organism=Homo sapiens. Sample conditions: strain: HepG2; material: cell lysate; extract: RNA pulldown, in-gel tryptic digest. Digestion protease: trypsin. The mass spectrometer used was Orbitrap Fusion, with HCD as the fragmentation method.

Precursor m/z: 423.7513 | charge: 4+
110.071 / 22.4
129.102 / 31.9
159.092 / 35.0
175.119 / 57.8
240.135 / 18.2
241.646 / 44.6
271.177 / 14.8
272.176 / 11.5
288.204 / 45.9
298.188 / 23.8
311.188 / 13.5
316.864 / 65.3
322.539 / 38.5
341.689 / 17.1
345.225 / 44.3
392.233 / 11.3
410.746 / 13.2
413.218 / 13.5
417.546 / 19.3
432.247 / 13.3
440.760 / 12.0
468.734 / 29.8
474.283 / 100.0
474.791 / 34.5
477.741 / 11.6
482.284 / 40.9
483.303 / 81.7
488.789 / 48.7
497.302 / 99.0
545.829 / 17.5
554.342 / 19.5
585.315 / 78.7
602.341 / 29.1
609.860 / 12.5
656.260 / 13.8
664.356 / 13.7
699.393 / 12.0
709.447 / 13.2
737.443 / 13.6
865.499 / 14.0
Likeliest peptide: KQKQNRPIPQWIR
Estimated confidence: 99%
PTMs: none
Elemental formula: C76H126N26O18
Precursor mass error: +1.0 ppm
Cleavages seen: 7 of 12
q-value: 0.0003
Ions assigned:
159.092	Imm-W
175.119	y(1)
240.135	b(2)-NH3
271.177	y(2)-NH3
288.204	y(2)
341.689	y(5)-NH3²⁺
392.233	b(6)²⁺
432.247	b(7)-NH3²⁺
440.760	b(7)²⁺
474.283	y(3)
488.789	b(8)-NH3²⁺
497.302	b(8)²⁺
545.829	b(9)²⁺
585.315	y(4)-NH3
602.341	y(4)
609.860	b(10)²⁺
699.393	y(5)